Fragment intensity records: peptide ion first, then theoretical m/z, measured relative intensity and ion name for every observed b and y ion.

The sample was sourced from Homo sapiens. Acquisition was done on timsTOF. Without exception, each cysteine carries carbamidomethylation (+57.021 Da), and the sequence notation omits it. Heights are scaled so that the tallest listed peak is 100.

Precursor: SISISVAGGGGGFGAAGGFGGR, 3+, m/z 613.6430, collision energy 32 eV
477.233 : 67 (y11^2)
488.271 : 39 (b5)
493.252 : 55 (y5)
550.273 : 96 (y6)
587.340 : 89 (b6)
621.310 : 100 (y7)
692.347 : 77 (y8)
749.369 : 94 (y9)
896.437 : 41 (y10)
943.484 : 36 (b12)
953.459 : 46 (y11)
1010.480 : 42 (y12)
1147.574 : 61 (b14)
1252.582 : 52 (y16)

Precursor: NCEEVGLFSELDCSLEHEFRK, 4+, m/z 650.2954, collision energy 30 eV
404.123 : 25 (b3)
603.290 : 27 (y9^2)
632.234 : 52 (b5)
660.804 : 76 (y10^2)
689.256 : 67 (b6)
716.384 : 59 (y5)
717.346 : 60 (y11^2)
781.867 : 70 (y12^2)
802.340 : 100 (b7)
825.383 : 45 (y13^2)
845.426 : 58 (y6)
898.917 : 70 (y14^2)
958.510 : 49 (y7)
983.970 : 46 (y16^2)

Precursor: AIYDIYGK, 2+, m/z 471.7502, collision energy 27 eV
348.192 : 55 (b3)
367.198 : 47 (y3)
480.282 : 38 (y4)
595.309 : 42 (y5)
758.372 : 100 (y6)

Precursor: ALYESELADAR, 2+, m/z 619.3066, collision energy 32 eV
477.234 : 23 (b4)
545.304 : 29 (y5)
674.347 : 23 (y6)
761.379 : 100 (y7)
806.393 : 15 (b7)
890.421 : 24 (y8)
992.457 : 19 (b9)
1053.485 : 18 (y9)

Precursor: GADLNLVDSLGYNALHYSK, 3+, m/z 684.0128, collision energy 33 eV
397.208 : 100 (y3)
471.220 : 39 (b5)
534.267 : 59 (y4)
583.304 : 49 (y10^2)
584.304 : 57 (b6)
647.351 : 28 (y5)
683.372 : 30 (b7)
684.333 : 67 (y12^2)
718.388 : 44 (y6)
733.867 : 95 (y13^2)
790.409 : 62 (y14^2)
832.431 : 78 (y7)
847.431 : 48 (y15^2)
885.431 : 24 (b9)
961.486 : 28 (y17^2)
995.495 : 45 (y8)
1052.516 : 24 (y9)
1055.537 : 11 (b11)
1165.600 : 20 (y10)
1252.632 : 43 (y11)
1367.659 : 22 (y12)
1466.727 : 17 (y13)

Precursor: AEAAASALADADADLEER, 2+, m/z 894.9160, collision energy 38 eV
272.124 : 81 (b3)
343.161 : 68 (b4)
414.198 : 48 (b5)
433.204 : 52 (y3)
501.230 : 81 (b6)
572.267 : 66 (b7)
685.352 : 95 (b8)
732.352 : 83 (y6)
756.389 : 67 (b9)
847.379 : 100 (y7)
871.416 : 92 (b10)
918.416 : 8 (y8)
1033.443 : 42 (y9)
1057.480 : 27 (b12)
1104.480 : 81 (y10)
1217.564 : 48 (y11)
1243.544 : 68 (b14)
1288.602 : 20 (y12)
1375.634 : 56 (y13)

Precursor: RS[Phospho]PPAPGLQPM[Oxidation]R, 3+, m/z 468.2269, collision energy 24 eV
322.154 : 71 (y2)
324.107 : 30 (b2)
372.165 : 50 (b7^2)
407.716 : 65 (y7^2)
419.207 : 52 (y3)
428.707 : 56 (b8^2)
547.266 : 36 (y4)
589.249 : 53 (b5)
660.350 : 41 (y5)
717.371 : 59 (y6)
743.324 : 100 (b7)
814.424 : 27 (y7)
856.408 : 34 (b8)
885.461 : 27 (y8)
984.466 : 29 (b9)

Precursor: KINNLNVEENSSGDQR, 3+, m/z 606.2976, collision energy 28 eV
470.272 : 91 (b4)
475.226 : 77 (y4)
562.258 : 75 (y5)
583.356 : 100 (b5)
628.318 : 87 (b11^2)
649.290 : 60 (y6)
697.399 : 24 (b6)
763.333 : 71 (y7)
796.468 : 50 (b7)
892.375 : 31 (y8)
925.510 : 56 (b8)
1021.418 : 62 (y9)
1168.596 : 65 (b10)